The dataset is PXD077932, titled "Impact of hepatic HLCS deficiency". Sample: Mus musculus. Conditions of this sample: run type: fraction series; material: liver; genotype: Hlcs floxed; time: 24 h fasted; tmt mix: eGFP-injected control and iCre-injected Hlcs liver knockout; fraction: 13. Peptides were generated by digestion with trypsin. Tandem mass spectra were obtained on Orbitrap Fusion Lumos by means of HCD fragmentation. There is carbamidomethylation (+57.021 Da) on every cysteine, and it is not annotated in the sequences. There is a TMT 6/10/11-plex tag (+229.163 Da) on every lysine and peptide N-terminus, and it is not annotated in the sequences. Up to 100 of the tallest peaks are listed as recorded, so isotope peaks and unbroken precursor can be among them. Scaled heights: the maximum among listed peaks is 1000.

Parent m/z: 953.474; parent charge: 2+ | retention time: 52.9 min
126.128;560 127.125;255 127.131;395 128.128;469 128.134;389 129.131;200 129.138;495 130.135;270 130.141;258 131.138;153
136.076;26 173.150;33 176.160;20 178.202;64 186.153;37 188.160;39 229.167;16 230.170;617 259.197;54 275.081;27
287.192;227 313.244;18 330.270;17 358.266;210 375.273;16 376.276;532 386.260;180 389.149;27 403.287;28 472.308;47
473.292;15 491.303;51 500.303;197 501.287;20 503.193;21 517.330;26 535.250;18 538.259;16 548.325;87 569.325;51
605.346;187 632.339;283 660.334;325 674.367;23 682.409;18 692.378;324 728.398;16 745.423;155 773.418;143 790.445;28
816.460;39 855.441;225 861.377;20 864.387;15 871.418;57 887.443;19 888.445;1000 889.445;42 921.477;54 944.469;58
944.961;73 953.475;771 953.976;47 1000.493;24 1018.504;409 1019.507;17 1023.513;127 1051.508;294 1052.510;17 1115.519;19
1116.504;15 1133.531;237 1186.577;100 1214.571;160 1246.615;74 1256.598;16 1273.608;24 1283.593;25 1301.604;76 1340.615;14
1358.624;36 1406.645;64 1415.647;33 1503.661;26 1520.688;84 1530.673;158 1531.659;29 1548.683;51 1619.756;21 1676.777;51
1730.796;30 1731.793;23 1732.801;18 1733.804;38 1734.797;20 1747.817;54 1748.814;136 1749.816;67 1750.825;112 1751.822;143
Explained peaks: 126.128 = reporter ion | 127.125 = reporter ion | 127.131 = reporter ion | 128.128 = reporter ion | 128.134 = reporter ion | 129.131 = reporter ion | 129.138 = reporter ion | 130.135 = reporter ion | 130.141 = reporter ion | 131.138 = reporter ion | 136.076 = Y immonium | 230.170 = cleaved tag | 259.197 = a1+ | 275.081 = internal NC | 287.192 = b1+ | 358.266 = a2+ | 376.276 = y1+ | 386.260 = b2+ | 389.149 = internal CID | 472.308 = a3+ | 473.292 = y2-H2O+ | 491.303 = y2+ | 500.303 = b3+ | 503.193 = internal NCID | 548.325 = y3+ | 605.346 = y4+ | 632.339 = a4+ | 660.334 = b4+ | 674.367 = y5-H2O+ | 692.378 = y5+ | 745.423 = a5+ | 773.418 = b5+ | 855.441 = y6+ | 871.418 = b6-NH3+ | 888.445 = b6+ | 889.445 = b6+ M+1 | 944.469 = prec-H2O++ | 944.961 = prec-NH3++ | 953.475 = prec++ | 953.976 = prec++ M+1 | 1000.493 = y7-H2O+ | 1018.504 = y7+ | 1019.507 = y7+ M+1 | 1023.513 = a7+ | 1051.508 = b7+ | 1052.510 = b7+ M+1 | 1115.519 = y8-H2O+ | 1116.504 = y8-NH3+ | 1133.531 = y8+ | 1186.577 = a8+ | 1214.571 = b8+ | 1246.615 = y9+ | 1273.608 = a9+ | 1283.593 = b9-H2O+ | 1301.604 = b9+ | 1340.615 = b10-H2O+ | 1358.624 = b10+ | 1406.645 = y10+ | 1415.647 = b11+ | 1503.661 = y11-NH3+ | 1520.688 = y11+ | 1530.673 = b12+ | 1619.756 = y12+
First choice: GVNCIDYYSGGDK
Confidence: firm, 99%
Chemical formula: C77[13C]8H130N18[15N]2O27S | Calculated mass: 1904.9344 Da | Share of listed intensity explained: 89% | Backbone bonds with an ion: 12 of 12 | Observed mass: 1904.933 Da | Order not shown by the fragments: none